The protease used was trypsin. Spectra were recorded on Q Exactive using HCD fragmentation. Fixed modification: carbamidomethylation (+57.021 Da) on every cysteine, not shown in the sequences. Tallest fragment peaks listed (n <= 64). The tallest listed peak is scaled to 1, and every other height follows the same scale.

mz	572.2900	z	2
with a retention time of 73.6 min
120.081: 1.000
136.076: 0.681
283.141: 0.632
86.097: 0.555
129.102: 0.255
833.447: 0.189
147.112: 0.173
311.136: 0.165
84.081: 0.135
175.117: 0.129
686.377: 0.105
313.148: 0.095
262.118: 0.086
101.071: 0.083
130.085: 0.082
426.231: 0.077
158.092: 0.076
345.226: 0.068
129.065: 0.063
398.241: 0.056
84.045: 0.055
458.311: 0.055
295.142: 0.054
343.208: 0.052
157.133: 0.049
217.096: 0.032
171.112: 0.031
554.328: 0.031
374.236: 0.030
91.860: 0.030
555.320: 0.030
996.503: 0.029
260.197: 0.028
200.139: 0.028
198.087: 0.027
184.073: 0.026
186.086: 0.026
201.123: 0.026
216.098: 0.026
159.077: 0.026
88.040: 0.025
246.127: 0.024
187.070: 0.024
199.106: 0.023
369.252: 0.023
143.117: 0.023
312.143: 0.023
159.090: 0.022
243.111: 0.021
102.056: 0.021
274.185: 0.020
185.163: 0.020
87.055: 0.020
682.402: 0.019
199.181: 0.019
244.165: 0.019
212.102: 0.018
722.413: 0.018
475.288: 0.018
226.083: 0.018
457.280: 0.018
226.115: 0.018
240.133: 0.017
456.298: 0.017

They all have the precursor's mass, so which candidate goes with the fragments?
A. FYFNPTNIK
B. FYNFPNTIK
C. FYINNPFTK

A, namely FYFNPTNIK. The number of matched b and y ions is 8 for A, 6 for B and 4 for C.

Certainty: fairly high, 90%
Fragment matches: 147.112 is y1, 260.197 is y2, 374.236 is y3, 475.288 is y4, 686.377 is y6, 833.447 is y7, 996.503 is y8, 311.136 is b2, 129.102 is y1-H2O, 130.085 is y1-NH3, 457.280 is y4-H2O, 554.328 is y5-H2O, 555.320 is y5-NH3, 283.141 is a2, 171.112 is int(PT-CO), 198.087 is int(TN-H2O), 199.106 is int(PT), 212.102 is int(NP), 216.098 is int(TN), 262.118 is int(FN), 313.148 is int(NPT), 426.231 is int(PTNI), 84.081 is K-NH3 immonium, 86.097 is L/I immonium, 87.055 is N immonium, 120.081 is F immonium, 136.076 is Y immonium